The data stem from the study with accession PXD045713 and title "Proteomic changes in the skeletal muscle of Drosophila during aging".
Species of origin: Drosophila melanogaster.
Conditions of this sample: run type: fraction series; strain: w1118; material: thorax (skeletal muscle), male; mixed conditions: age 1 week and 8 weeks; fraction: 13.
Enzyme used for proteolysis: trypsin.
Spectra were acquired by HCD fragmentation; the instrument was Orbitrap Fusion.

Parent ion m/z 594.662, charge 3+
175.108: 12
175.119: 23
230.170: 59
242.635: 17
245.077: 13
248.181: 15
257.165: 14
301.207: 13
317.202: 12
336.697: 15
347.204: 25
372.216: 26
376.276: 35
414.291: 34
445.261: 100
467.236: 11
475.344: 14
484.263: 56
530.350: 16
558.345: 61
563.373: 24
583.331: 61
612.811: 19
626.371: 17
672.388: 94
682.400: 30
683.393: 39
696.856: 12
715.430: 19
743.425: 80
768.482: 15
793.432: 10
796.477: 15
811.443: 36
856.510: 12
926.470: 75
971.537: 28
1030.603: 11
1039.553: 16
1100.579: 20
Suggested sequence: [TMT6plex]-SQINALDEVVHTAR
Confidence in the match: 99%
Chemical formula: C73[13C]4H129N22[15N]O25; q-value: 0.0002; From protein: Yuri gagarin, isoform B (yuri, Q9V435); Protein positions: 254-267; Species: Drosophila melanogaster; Order not fixed by the main ion series: T12-A13
What each peak is:
  175.119 y1
  230.170 tag ion
  242.635 y4++
  245.077 internal DE
  317.202 b1
  347.204 y3
  445.261 b2
  467.236 y4-NH3
  484.263 y4
  530.350 a3
  558.345 b3
  583.331 y5
  672.388 b4
  682.400 y6
  715.430 a5
  743.425 b5
  793.432 y7-H2O
  811.443 y7
  856.510 b6
  926.470 y8
  971.537 b7
  1039.553 y9
  1100.579 b8